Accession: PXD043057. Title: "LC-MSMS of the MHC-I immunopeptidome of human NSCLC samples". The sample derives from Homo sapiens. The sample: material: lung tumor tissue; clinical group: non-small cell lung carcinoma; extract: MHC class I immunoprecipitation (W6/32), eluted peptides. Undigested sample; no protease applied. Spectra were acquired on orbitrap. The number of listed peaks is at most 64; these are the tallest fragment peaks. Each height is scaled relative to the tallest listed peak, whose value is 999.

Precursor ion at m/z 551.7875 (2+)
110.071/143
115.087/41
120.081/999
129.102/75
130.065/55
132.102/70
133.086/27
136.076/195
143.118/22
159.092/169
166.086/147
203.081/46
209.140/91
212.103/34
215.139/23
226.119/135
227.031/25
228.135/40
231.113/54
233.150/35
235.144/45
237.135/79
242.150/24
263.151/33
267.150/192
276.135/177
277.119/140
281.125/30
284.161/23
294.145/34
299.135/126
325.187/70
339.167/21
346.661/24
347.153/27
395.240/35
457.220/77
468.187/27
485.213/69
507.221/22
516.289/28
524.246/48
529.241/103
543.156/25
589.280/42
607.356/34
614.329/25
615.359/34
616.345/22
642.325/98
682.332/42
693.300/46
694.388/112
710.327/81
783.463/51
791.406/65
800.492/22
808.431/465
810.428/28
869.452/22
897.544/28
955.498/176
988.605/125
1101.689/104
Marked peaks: 166.086 is y1 | 607.356 is y5 | 694.388 is y6 | 808.431 is y7 | 955.498 is y8 | 791.406 is y7-NH3 | 267.150 is a2 | 120.081 is imm. F
Candidate: FFNSVRSVF
Estimated confidence: very strong
Bond coverage: 5 of 8
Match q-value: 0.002
Protein: Interferon-induced protein 44 (IFI44, Q8TCB0)
Location: 202-210
Taxon: Homo sapiens
Observed mass: 1101.560 Da
Order taken from the database: V5-V8